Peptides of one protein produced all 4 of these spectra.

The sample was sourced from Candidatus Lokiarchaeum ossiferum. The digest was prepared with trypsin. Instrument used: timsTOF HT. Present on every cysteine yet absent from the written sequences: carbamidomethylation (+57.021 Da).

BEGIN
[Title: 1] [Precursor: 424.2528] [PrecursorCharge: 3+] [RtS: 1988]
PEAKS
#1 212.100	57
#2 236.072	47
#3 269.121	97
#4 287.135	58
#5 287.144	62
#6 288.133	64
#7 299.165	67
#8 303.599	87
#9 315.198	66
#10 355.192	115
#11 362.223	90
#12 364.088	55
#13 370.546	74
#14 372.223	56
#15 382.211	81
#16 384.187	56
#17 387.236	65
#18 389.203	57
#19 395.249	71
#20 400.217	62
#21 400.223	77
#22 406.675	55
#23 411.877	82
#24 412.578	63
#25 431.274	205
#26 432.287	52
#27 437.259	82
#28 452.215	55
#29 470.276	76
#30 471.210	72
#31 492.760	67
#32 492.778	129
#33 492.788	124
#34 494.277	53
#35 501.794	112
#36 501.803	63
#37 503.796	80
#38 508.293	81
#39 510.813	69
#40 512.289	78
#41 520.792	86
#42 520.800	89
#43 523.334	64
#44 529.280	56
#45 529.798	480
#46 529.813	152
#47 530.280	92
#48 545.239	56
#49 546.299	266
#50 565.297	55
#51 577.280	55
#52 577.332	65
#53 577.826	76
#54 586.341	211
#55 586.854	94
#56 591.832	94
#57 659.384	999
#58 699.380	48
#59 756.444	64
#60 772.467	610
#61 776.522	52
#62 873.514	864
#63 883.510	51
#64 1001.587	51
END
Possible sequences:
* VLGQTLLDQKR, 0.99
Interpreted peaks:
287.135	internal-GQT
400.217	internal-LGQT
431.274	y3
437.259	y7^2
492.778	y8-NH3^2
520.792	y9-H2O^2
529.280	y4-NH3
529.798	y9^2
546.299	y4
577.332	y10-H2O^2
577.826	y10-NH3^2
586.341	y10^2
659.384	y5
772.467	y6
873.514	y7
1001.587	y8

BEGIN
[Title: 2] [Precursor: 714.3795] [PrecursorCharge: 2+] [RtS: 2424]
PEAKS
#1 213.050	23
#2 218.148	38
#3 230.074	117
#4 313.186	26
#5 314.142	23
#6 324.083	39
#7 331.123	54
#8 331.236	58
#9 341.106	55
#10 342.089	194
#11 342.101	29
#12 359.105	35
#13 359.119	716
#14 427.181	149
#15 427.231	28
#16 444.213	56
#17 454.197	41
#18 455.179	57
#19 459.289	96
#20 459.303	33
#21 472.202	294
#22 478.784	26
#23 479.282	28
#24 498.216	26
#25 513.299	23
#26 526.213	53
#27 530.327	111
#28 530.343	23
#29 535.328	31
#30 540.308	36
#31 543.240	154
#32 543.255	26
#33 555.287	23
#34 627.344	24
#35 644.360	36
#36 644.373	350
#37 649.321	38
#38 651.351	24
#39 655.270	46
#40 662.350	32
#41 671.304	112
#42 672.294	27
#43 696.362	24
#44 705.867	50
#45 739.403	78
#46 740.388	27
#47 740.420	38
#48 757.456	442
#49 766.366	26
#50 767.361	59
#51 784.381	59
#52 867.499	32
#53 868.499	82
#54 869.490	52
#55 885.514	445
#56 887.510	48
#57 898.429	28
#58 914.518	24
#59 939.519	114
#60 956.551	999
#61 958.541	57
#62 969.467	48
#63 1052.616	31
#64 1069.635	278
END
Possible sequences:
* DNEIAQLNAQIAK, 0.99
Interpreted peaks:
213.050	b2-NH3
218.148	y2
230.074	b2
313.186	internal-IAQ
331.123	a3
331.236	y3
341.106	b3-H2O
342.089	b3-NH3
359.119	b3
427.231	internal-AQLN
454.197	b4-H2O
455.179	b4-NH3
459.289	y4
472.202	b4
478.784	y9^2
479.282	y9^2 M+1
513.299	y5-NH3
526.213	b5-NH3
530.327	y5
535.328	y10^2
543.240	b5
627.344	y6-NH3
644.373	y6
671.304	b6
705.867	precursor-NH3^2
740.420	y7-NH3
757.456	y7
766.366	b7-H2O
767.361	b7-NH3
784.381	b7
868.499	y8-NH3
885.514	y8
898.429	b8
939.519	y9-NH3
956.551	y9
969.467	b9
1052.616	y10-NH3
1069.635	y10

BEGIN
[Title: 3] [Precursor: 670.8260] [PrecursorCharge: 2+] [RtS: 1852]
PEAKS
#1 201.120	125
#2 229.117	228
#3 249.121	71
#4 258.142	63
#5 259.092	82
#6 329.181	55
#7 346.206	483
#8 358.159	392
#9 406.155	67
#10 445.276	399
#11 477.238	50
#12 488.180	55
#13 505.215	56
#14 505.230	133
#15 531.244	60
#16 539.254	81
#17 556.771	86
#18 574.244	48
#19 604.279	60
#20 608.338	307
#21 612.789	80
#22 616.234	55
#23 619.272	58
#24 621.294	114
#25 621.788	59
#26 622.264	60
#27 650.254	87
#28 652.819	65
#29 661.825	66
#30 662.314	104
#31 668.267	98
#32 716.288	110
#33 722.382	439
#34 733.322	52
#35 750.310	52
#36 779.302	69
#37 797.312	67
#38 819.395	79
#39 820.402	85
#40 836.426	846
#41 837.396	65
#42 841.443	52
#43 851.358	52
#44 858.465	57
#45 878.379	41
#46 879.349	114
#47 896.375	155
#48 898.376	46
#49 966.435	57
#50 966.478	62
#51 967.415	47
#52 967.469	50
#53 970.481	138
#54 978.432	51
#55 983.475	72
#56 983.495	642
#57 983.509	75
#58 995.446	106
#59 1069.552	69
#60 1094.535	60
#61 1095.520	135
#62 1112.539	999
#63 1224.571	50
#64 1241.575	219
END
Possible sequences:
* VEEFNNYVAQK, 0.99
Interpreted peaks:
201.120	a2
229.117	b2
258.142	y2-NH3
259.092	internal-EE
329.181	y3-NH3
346.206	y3
358.159	b3
445.276	y4
505.230	b4
556.771	y9^2
608.338	y5
619.272	b5
621.294	y10^2
661.825	precursor-H2O^2
662.314	precursor-NH3^2
716.288	b6-NH3
722.382	y6
733.322	b6
819.395	y7-NH3
836.426	y7
878.379	b7-H2O
879.349	b7-NH3
896.375	b7
966.478	y8-NH3
978.432	b8-NH3
983.495	y8
995.446	b8
1094.535	y9-H2O
1095.520	y9-NH3
1112.539	y9
1241.575	y10

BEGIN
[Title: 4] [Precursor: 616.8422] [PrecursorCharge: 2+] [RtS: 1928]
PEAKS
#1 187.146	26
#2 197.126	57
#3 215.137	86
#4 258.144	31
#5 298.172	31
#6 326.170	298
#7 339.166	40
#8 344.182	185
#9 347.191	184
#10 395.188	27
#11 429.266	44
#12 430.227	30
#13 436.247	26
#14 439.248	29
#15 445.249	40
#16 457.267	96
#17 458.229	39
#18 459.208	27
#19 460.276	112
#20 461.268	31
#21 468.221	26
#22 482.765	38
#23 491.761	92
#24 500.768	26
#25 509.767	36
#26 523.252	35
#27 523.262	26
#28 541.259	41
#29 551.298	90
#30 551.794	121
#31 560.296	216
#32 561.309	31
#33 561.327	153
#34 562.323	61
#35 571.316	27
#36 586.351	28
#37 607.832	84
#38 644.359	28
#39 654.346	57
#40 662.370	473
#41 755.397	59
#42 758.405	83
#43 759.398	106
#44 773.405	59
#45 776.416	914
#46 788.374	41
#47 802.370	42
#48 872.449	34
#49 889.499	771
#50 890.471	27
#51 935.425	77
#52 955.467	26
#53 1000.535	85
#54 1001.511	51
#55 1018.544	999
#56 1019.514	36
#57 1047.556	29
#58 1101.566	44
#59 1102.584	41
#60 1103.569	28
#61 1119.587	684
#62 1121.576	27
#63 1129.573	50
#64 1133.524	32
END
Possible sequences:
* ITELNTTIAEK, 0.99
Interpreted peaks:
187.146	a2
197.126	b2-H2O
215.137	b2
258.144	y2-H2O
326.170	b3-H2O
344.182	b3
347.191	y3
430.227	internal-LNTT
436.247	y8-H2O^2
439.248	b4-H2O
445.249	y8^2
457.267	b4
460.276	y4
500.768	y9-H2O^2
509.767	y9^2
551.298	y10-H2O^2
551.794	y10-NH3^2
560.296	y10^2
561.327	y5
571.316	b5
607.832	precursor-H2O^2
644.359	y6-H2O
654.346	b6-H2O
662.370	y6
755.397	b7-H2O
758.405	y7-H2O
759.398	y7-NH3
773.405	b7
776.416	y7
889.499	y8
1000.535	y9-H2O
1001.511	y9-NH3
1018.544	y9
1101.566	y10-H2O
1119.587	y10

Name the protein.
Chromosome partition protein Smc (NEF87_004941, A0ABY6HYP9).

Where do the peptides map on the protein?
VLGQTLLDQKR (18-28), DNEIAQLNAQIAK (76-88), ITELNTTIAEK (163-173), VEEFNNYVAQK (241-251).

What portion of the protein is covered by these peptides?
Out of 404 residues, 46; that is 11%.